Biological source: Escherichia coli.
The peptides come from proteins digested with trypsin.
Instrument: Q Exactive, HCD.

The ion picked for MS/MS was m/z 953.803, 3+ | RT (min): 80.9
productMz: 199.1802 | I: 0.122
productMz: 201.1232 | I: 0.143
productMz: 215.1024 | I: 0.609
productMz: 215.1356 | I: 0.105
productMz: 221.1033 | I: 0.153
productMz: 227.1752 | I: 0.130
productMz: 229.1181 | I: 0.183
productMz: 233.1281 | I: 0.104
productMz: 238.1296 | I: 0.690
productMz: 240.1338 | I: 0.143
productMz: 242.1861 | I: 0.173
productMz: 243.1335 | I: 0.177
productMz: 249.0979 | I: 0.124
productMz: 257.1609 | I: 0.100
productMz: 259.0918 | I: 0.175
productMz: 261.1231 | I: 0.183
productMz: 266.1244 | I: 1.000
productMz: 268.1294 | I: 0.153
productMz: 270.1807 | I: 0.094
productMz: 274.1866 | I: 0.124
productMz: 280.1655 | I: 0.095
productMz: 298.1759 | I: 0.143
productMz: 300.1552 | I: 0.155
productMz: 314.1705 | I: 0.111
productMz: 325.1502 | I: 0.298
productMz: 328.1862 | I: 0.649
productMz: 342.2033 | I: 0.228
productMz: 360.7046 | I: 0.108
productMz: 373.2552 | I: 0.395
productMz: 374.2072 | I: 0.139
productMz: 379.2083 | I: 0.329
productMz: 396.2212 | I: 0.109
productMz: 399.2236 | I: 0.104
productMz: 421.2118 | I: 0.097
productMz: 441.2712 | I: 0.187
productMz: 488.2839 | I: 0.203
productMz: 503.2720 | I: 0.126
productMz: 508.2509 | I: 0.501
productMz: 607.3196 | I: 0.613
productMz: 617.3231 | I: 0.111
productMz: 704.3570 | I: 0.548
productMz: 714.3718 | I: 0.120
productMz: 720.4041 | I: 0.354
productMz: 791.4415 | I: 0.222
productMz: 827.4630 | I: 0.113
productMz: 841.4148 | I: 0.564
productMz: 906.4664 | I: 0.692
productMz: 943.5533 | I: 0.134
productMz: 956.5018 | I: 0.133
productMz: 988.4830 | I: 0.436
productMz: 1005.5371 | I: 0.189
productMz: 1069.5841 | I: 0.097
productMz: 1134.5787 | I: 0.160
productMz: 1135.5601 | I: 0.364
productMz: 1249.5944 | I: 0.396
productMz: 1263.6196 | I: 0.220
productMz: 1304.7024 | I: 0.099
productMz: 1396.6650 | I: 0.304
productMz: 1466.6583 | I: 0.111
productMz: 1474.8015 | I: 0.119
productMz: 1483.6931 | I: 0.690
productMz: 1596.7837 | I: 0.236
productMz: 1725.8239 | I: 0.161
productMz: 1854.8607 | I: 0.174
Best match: H[+57.0215]AIEVLADVEEISFNFFHSEDVVR - 45%; else [+57.0215]-HAIEVLADVEEISFNFFHSEDVVR - 25%
Measured neutral mass: 2858.387 Da
Peak identities, assuming the first: 201.1232 is IS internal, 215.1024 is DV internal, 229.1181 is EV internal, 238.1296 is a2, 243.1335 is IE internal, 257.1609 is y2-NH3, 259.0918 is EE internal, 266.1244 is b2, 274.1866 is y2, 300.1552 is LAD internal, 314.1705 is AIE internal, 342.2033 is IEV internal, 360.7046 is b6²⁺, 373.2552 is y3, 379.2083 is b3, 396.2212 is b7²⁺, 399.2236 is VLAD internal, 421.2118 is y7²⁺, 488.2839 is y4, 503.2720 is b9²⁺, 508.2509 is b4, 607.3196 is b5, 617.3231 is y5, 704.3570 is y6, 720.4041 is b6, 791.4415 is b7, 841.4148 is y7, 906.4664 is b8, 988.4830 is y8, 1005.5371 is b9, 1134.5787 is b10, 1135.5601 is y9, 1249.5944 is y10, 1263.6196 is b11, 1396.6650 is y11, 1466.6583 is y12-NH3, 1483.6931 is y12, 1596.7837 is y13, 1725.8239 is y14, 1854.8607 is y15